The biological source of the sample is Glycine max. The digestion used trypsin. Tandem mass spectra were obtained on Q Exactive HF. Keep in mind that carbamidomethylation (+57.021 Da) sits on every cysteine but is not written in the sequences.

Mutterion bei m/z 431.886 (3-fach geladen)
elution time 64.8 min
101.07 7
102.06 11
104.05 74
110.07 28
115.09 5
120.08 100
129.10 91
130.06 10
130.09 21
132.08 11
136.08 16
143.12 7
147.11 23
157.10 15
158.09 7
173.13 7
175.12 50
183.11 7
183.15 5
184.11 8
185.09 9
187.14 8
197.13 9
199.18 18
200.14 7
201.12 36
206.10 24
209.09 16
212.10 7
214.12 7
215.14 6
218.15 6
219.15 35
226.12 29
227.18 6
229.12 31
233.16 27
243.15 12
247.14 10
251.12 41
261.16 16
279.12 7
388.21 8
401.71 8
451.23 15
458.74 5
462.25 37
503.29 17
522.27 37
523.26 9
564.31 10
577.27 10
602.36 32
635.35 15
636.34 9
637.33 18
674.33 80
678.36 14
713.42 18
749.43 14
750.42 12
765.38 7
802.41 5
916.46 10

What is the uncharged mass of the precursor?
1292.636 Da = 3 × (m/z − 1.00728).

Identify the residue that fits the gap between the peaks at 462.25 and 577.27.
A difference of 115.02 is observed; it matches aspartate (D), residue mass 115.03.

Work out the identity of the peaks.
175.12 (y1 +R) | 462.25 (y4 +GMV) | 577.27 (y5 +D) | 674.33 (y6 +P) | 401.71 (y7++ +K) | 916.46 (y8 +N) | 458.74 (y8++) | 279.12 (b2 +MF) | 158.09 (y1-NH3) | 251.12 (a2) | 104.05 (Imm-M) | 120.08 (Imm-F)

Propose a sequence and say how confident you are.
MFVNKPDGMVR
Reliability: 0.99
Other possibilities: none close

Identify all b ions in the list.
b2.